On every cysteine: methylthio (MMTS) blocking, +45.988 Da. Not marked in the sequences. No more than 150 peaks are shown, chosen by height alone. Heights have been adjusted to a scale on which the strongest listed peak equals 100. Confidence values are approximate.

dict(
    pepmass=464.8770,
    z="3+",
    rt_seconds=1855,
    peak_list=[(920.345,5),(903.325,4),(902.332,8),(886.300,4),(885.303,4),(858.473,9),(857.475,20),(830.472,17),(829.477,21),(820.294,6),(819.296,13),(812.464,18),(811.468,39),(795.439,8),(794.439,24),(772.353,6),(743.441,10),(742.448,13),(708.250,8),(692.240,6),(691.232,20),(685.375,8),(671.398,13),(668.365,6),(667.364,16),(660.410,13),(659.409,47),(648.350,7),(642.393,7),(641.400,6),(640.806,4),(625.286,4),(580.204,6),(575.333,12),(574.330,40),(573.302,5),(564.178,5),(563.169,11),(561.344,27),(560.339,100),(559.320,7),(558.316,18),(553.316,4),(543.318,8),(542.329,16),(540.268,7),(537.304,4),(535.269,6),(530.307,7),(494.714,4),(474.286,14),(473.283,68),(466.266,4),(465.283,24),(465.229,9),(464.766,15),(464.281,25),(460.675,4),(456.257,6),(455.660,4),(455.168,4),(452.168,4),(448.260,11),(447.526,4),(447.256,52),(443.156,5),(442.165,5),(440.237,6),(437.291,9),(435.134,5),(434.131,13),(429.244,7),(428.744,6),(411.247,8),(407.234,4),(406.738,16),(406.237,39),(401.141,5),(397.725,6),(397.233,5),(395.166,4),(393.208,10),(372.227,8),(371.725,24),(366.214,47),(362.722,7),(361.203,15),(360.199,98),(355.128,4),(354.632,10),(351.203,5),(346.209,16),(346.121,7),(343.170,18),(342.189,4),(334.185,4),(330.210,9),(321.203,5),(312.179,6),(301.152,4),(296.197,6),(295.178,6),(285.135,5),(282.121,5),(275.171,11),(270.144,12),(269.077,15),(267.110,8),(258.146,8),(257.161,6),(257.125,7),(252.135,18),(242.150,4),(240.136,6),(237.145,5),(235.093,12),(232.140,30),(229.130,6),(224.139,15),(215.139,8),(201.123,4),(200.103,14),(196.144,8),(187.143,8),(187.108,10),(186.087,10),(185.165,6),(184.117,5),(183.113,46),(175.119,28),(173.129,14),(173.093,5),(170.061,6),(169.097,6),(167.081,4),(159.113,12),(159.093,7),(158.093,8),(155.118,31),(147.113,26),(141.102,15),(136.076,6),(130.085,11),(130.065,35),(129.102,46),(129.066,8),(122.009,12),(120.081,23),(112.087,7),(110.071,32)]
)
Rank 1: CFHEQQTLQGR - 99%
Chemical formula: C57H89N19O18S2
Share of listed intensity explained: 27%
Cleavages seen: 8 of 10
Source protein: Selenocysteine lyase (Scly, Q68FT9)
Position in protein: 101-111
Precursor neutral mass: 1391.609 Da
Residues the ladder does not order: C1-H3
Matched peaks: 110.071 immonium H | 112.087 immonium R-NH3 | 120.081 immonium F | 122.009 a1 | 158.093 y1-NH3 | 175.119 y1 | 232.140 y2 | 237.145 y4++ | 269.077 a2 | 342.189 y3-H2O | 343.170 y3-NH3 | 346.121 b5++ | 360.199 y3 | 361.203 y3 isotope | 395.166 int. HEQ | 401.141 b6-H2O++ | 434.131 b3 | 435.134 b3 isotope | 456.257 y4-NH3 | 460.675 b7++ | 473.283 y4 | 474.286 y4 isotope | 540.268 y9-NH3++ | 563.169 b4 | 574.330 y5 | 575.333 y5 isotope | 691.232 b5 | 692.240 b5 isotope | 819.296 b6 | 820.294 b6 isotope | 902.332 b7-H2O | 920.345 b7

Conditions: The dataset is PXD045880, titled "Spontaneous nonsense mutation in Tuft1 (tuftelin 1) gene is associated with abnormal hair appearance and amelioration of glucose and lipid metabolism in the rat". The biological material was derived from Rattus norvegicus. Experimental condition: strain: BXH6 recombinant inbred; material: liver; genotype: wild type. Peptides were generated by digestion with trypsin. The mass spectrometer used was Orbitrap Exploris 480, with HCD as the fragmentation method.